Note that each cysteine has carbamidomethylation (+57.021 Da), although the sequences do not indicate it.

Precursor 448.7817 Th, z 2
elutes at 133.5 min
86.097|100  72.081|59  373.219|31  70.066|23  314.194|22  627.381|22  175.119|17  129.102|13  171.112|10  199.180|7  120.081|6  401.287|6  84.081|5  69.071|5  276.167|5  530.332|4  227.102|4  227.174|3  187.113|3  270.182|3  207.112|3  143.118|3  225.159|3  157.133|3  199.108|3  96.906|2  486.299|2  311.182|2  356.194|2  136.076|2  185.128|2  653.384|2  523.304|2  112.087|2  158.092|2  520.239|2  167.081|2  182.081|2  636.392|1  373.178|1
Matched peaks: 175.119 is y(1) +R; 401.287 is y(3) +IL; 530.332 is y(4) +E; 627.381 is y(5) +P; 314.194 is y(5)(2+); 171.112 is b(2) +LG; 270.182 is b(3) +V; 158.092 is y(1)-NH3; 143.118 is a(2); 199.108 is int. PE-CO; 199.180 is int. IL-CO; 227.102 is int. PE; 227.174 is int. IL; 70.066 is immonium P; 72.081 is immonium V; 86.097 is immonium L/I; 112.087 is immonium R-NH3
Top hit: LGVPEILR (95%)
Formula: C41H73N11O11 | Explained intensity: 74% | Cleavages seen: 5 of 7 | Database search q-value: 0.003 | Neutral mass: 895.549 Da | Stretches of unproven order: L1-G2

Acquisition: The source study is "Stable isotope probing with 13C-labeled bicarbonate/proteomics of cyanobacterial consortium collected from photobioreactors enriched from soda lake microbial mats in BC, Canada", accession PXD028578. Species of origin: Phormidium sp. OSCR. Digestion enzyme: trypsin. MS instrument: Q Exactive | fragmentation: HCD.